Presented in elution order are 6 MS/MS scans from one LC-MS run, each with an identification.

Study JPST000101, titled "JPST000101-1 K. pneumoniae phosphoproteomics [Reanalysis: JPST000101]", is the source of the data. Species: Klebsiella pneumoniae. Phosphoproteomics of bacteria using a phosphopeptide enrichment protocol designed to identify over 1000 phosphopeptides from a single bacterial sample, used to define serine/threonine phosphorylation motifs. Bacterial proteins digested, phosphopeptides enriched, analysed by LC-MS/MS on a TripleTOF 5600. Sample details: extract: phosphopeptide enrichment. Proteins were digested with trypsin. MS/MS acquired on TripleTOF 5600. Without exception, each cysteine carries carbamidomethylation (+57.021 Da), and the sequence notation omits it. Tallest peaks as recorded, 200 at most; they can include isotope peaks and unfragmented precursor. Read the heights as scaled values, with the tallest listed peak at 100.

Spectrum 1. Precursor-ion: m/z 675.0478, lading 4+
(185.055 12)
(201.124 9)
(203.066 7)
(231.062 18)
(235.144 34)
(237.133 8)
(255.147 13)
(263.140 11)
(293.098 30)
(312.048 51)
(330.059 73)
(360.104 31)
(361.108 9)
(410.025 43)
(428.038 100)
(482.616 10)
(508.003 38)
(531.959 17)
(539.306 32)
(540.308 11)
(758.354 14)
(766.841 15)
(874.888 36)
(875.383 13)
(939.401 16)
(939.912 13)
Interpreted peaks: [(203.066, "a2"), (231.062, "b2"), (360.104, "b3"), (361.108, "b3 iso1"), (539.306, "y4"), (540.308, "y4 iso1"), (766.841, "y13++"), (874.888, "y15++"), (875.383, "y15++ iso1"), (939.401, "y16++")]
Match: DDEVVYVETDNTGDDRYGDHQVR (strong, 90%)
PTMs: none; Calculated mass: 2696.1586 Da; Explained intensity: 28%; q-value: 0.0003

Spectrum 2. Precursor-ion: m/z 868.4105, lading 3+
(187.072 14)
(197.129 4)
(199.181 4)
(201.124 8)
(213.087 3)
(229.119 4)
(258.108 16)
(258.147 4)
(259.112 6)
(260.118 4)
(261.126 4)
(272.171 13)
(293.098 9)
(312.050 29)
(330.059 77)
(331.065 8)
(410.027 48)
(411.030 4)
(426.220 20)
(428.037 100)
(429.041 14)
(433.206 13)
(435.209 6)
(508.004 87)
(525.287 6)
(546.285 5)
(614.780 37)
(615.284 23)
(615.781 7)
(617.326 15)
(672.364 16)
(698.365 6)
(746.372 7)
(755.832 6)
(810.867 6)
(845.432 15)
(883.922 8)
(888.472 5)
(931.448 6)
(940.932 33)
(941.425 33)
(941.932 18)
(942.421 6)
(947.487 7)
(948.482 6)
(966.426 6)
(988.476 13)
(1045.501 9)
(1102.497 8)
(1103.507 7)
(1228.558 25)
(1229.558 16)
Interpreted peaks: [(433.206, "y3"), (546.285, "y4"), (617.326, "y5"), (698.365, "b6"), (746.372, "y6"), (845.432, "b7"), (931.448, "y8"), (988.476, "y9"), (1045.501, "b9"), (1102.497, "y10"), (1103.507, "y10 iso1")]
Match: ARNDQLFAEIDDLNGGQEAIEER (strong, 90%)
PTMs: none; Calculated mass: 2602.2259 Da; Explained intensity: 12%; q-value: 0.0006; Protein: Cell division protein FtsB (ftsB, A6TD40); Species: Klebsiella pneumoniae

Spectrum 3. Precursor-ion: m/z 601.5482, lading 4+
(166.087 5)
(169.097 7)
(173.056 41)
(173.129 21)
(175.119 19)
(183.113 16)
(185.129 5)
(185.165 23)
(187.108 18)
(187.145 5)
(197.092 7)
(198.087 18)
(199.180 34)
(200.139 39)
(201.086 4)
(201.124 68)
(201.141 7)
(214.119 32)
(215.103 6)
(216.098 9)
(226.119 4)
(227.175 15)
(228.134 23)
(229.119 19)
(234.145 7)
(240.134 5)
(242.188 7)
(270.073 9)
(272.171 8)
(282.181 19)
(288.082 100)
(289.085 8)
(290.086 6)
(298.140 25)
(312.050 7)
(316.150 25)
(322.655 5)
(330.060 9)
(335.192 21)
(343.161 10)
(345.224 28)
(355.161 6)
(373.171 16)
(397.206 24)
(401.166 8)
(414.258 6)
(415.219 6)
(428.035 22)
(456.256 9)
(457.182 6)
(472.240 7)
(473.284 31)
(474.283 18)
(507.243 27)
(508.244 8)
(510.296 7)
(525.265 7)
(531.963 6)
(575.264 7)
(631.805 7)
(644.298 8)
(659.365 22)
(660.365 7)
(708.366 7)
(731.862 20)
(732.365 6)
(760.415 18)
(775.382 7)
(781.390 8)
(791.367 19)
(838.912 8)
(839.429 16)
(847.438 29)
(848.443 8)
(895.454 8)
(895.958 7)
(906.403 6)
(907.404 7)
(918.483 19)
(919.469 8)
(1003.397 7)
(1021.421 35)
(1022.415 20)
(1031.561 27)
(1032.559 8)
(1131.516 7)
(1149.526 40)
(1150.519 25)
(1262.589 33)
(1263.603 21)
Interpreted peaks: [(173.056, "b2"), (234.145, "y2"), (270.073, "b3-H2O"), (288.082, "b3"), (289.085, "b3 iso1"), (298.140, "internal DVT-H2O"), (316.150, "internal DVT"), (322.655, "y6++"), (335.192, "y3"), (343.161, "internal NID"), (373.171, "a4"), (401.166, "b4"), (415.219, "internal DVTV"), (457.182, "internal DFHG"), (472.240, "internal IKDD"), (507.243, "y5"), (508.244, "y5 iso1"), (575.264, "y10++"), (631.805, "y11++"), (644.298, "y6"), (731.862, "y13++"), (732.365, "y13++ iso1"), (781.390, "y14++"), (791.367, "y7"), (838.912, "y15++"), (895.454, "y16++"), (895.958, "y16++ iso1"), (906.403, "y8"), (907.404, "y8 iso1"), (1003.397, "y9-H2O"), (1021.421, "y9"), (1131.516, "y10-H2O"), (1149.526, "y10"), (1262.589, "y11"), (1263.603, "y11 iso1")]
Match: DGDIVNIDVTVIKDDFHGDTSK (very strong, 99%)
PTMs: none; Calculated mass: 2402.1601 Da; Explained intensity: 41%; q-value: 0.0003

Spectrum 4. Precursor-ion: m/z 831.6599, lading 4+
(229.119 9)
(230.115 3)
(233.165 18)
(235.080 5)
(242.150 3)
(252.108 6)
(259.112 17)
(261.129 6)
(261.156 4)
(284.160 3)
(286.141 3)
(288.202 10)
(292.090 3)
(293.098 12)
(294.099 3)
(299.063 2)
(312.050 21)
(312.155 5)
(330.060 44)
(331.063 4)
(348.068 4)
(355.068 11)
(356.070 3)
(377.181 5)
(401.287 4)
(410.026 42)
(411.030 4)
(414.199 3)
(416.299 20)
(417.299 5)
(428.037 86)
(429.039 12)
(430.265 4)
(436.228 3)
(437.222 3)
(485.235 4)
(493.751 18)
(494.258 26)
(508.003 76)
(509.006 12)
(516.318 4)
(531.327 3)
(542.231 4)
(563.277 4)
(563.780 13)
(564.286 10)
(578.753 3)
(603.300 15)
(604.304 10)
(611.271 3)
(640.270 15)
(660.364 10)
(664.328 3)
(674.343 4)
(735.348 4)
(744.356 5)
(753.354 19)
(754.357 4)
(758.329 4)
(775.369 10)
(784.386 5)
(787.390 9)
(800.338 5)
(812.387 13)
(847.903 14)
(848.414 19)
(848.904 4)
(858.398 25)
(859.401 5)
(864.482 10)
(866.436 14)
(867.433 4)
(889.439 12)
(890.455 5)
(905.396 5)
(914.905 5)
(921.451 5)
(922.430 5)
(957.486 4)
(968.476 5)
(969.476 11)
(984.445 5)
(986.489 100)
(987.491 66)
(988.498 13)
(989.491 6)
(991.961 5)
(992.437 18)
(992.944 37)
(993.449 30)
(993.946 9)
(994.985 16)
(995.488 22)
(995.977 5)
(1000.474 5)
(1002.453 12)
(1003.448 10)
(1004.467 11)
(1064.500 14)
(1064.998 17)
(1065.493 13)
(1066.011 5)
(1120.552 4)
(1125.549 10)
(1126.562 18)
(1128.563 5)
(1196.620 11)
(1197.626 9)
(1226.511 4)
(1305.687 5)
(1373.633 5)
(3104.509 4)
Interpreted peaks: [(377.181, "b7++"), (416.299, "y3"), (417.299, "y3 iso1"), (485.235, "y8-NH3++"), (493.751, "y8++"), (531.327, "y4"), (640.270, "b6"), (660.364, "y5"), (735.348, "b7-H2O"), (753.354, "b7"), (754.357, "b7 iso1"), (812.387, "b14++"), (847.903, "b15++"), (866.436, "b8"), (867.433, "b8 iso1"), (889.439, "y7"), (968.476, "y8-H2O"), (969.476, "y8-NH3"), (986.489, "y8"), (987.491, "y8 iso1"), (988.498, "y8 iso2"), (991.961, "b18-NH3++"), (1000.474, "b18++"), (1064.500, "b19++"), (1064.998, "b19++ iso1"), (1065.493, "b19++ iso2"), (1196.620, "y10"), (1197.626, "y10 iso1"), (1373.633, "b12")]
Match: HATNSELLCEAFLHAFTGQPLPNDEDLRK (very strong, 98%)
PTMs: only the fixed ones; Calculated mass: 3322.6041 Da; Explained intensity: 32%; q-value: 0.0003; Protein: Met repressor (metJ, A6TGC7); Species: Klebsiella pneumoniae

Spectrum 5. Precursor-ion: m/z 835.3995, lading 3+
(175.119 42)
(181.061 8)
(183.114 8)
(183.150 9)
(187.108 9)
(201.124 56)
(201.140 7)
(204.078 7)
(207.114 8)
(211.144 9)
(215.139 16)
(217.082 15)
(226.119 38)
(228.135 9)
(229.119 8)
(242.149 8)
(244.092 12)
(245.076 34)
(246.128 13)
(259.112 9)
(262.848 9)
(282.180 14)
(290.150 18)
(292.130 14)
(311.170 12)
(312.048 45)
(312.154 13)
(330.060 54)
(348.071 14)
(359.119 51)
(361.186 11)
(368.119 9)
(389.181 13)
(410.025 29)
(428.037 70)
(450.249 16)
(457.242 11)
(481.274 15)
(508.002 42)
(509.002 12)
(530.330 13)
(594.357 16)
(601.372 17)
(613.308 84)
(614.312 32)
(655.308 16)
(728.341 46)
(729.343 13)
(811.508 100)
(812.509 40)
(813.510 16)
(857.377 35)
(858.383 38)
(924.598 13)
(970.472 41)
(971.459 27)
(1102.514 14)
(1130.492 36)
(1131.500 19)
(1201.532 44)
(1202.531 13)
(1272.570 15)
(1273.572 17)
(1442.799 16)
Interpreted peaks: [(175.119, "y1"), (292.130, "b2"), (450.249, "y3"), (613.308, "y4"), (614.312, "y4 iso1"), (728.341, "y5"), (729.343, "y5 iso1"), (857.377, "y6"), (970.472, "y7"), (1102.514, "b11-NH3"), (1130.492, "y8"), (1131.500, "y8 iso1"), (1201.532, "y9"), (1202.531, "y9 iso1"), (1272.570, "y10"), (1273.572, "y10 iso1")]
Match: YQGVVGLEGDTLAACLEDYFQR (strong, 90%)
PTMs: only the fixed ones; Calculated mass: 2503.1689 Da; Explained intensity: 32%; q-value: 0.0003

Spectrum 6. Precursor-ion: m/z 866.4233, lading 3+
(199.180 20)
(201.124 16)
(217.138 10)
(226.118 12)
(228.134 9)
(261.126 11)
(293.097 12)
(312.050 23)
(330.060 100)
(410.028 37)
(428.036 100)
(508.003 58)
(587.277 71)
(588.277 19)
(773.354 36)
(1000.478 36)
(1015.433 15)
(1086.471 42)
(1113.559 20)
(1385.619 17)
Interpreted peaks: [(587.277, "y5"), (588.277, "y5 iso1"), (773.354, "y6"), (1000.478, "y8"), (1015.433, "b9"), (1086.471, "b10"), (1113.559, "y9"), (1385.619, "b13")]
Match: DRLIDDGDDAVAEVLNLWPEADR (strong, 90%)
PTMs: none; Calculated mass: 2596.2405 Da; Explained intensity: 39%; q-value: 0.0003; Protein: Dual-action ribosomal maturation protein DarP (darP, A0A331WJI1); Species: Klebsiella pneumoniae